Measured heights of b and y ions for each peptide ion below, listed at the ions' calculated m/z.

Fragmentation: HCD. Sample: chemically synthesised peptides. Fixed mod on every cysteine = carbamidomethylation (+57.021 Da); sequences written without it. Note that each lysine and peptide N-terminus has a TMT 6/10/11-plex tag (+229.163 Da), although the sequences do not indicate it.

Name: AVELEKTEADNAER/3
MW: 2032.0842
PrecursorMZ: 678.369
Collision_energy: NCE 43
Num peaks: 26
175.119 100 y1
301.207 68 b1
304.162 7 y2
375.199 10 y3
400.276 30 b2
489.242 82 y4
529.318 44 b3
564.855 13 b6^2
604.269 5 y5
615.379 5 b7^2
631.831 5 y9^2
642.402 13 b4
675.306 13 y6
679.900 9 b8^2
696.352 1 y10^2
715.419 3 b9^2
752.894 4 y11^2
771.445 12 b5
772.932 19 b10^2
804.348 5 y7
817.415 2 y12^2
829.954 6 b11^2
865.472 1 b12^2
866.949 3 y13^2
905.396 7 y8
929.994 5 b13^2

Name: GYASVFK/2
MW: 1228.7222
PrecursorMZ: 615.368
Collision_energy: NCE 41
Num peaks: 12
287.192 46 b1
376.276 55 y1
450.255 51 b2
521.292 49 b3
523.344 65 y2
608.324 100 b4
622.413 21 y3
707.393 45 b5
709.445 28 y4
780.482 20 y5
854.461 17 b6
943.545 7 y6

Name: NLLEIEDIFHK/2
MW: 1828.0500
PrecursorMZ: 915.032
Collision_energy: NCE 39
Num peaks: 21
344.213 97 b1
376.276 100 y1
457.297 86 b2
513.335 86 y2
570.381 57 b3
660.403 47 y3
699.424 91 b4
727.398 1 b10^2
773.487 39 y4
812.508 27 b5
888.514 18 y5
941.551 19 b6
1017.557 16 y6
1056.578 84 b7
1130.641 17 y7
1169.661 28 b8
1259.683 15 y8
1316.730 17 b9
1372.767 12 y9
1453.789 5 b10
1485.851 5 y10

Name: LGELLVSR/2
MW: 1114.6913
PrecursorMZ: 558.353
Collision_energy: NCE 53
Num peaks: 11
175.119 54 y1
262.151 12 y2
343.254 16 b1
361.219 6 y3
400.276 20 b2
474.303 4 y4
529.318 100 b3
587.388 5 y5
642.402 28 b4
755.486 4 b5
773.452 3 y7

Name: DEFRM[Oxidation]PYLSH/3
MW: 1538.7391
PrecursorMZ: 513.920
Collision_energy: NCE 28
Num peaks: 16
156.077 87 y1
243.109 22 y2
308.658 1 y5^2
345.197 8 b1
356.193 3 y3
389.208 9 b4^2
462.726 9 b5^2
474.240 24 b2
519.256 2 y4
533.761 15 y8^2
592.784 22 b7^2
598.282 4 y9^2
616.309 9 y5
621.308 3 b3
649.326 47 b8^2
692.842 100 b9^2

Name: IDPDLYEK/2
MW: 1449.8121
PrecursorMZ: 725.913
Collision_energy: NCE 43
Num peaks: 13
343.254 35 b1
376.276 37 y1
458.281 100 b2
505.318 20 y2
555.334 2 b3
668.382 13 y3
670.361 35 b4
781.466 13 y4
783.445 5 b5
896.493 2 y5
946.508 2 b6
993.545 11 y6
1108.572 1 y7

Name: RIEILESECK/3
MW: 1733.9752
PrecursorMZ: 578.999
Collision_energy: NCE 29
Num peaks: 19
268.657 12 y2^2
314.703 28 b3^2
371.245 12 b4^2
376.276 30 y1
376.694 10 y4^2
427.787 37 b5^2
492.308 100 b6^2
535.824 47 b7^2
536.306 74 y2
600.345 62 b8^2
665.349 24 y3
680.361 18 b9^2
741.482 5 b4
752.381 67 y4
854.566 9 b5
881.424 22 y5
983.609 14 b6
994.508 8 y6
1107.592 8 y7

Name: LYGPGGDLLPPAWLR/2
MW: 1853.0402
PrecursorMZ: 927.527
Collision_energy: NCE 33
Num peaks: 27
175.119 30 y1
288.203 6 y2
343.254 100 b1
474.282 8 y3
506.318 65 b2
545.319 2 y4
563.339 46 b3
642.372 10 y5
646.362 2 y12^2
717.413 5 b5
739.425 92 y6
756.404 2 y14^2
774.435 5 b6
852.509 14 y7
889.462 64 b7
965.593 63 y8
1002.546 34 b8
1080.620 5 y9
1115.630 76 b9
1137.641 5 y10
1194.663 6 y11
1212.683 2 b10
1291.716 34 y12
1348.737 50 y13
1380.772 4 b12
1511.801 39 y14
1679.936 3 b14

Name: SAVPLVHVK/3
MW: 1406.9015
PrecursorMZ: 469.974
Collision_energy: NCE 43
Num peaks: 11
306.705 10 y3^2
317.202 8 b1
376.276 45 y1
388.239 42 b2
475.344 42 y2
487.308 100 b3
584.361 7 b4
612.403 12 y3
697.445 18 b5
711.471 2 y4
796.513 4 b6

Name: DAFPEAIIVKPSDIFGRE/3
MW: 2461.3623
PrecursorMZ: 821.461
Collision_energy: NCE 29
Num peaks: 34
148.060 2 y1
304.162 2 y2
345.197 19 b1
361.183 2 y3
416.234 16 b2
508.251 3 y4
563.303 37 b3
621.336 44 y5
639.356 13 y9^2
660.355 2 b4
688.890 16 y10^2
736.362 2 y6
745.432 19 y11^2
771.968 100 b10^2
789.398 13 b5
801.974 6 y12^2
823.394 2 y7
837.493 18 y13^2
860.435 21 b6
864.011 2 b12^2
920.447 42 y8
921.524 47 b13^2
950.541 26 y15^2
973.519 15 b7
978.066 2 b14^2
1024.075 7 y16^2
1051.601 4 b15^2
1059.594 7 y17^2
1080.111 2 b16^2
1086.603 6 b8
1185.672 2 b9
1277.705 8 y9
1376.774 6 y10
1489.858 4 y11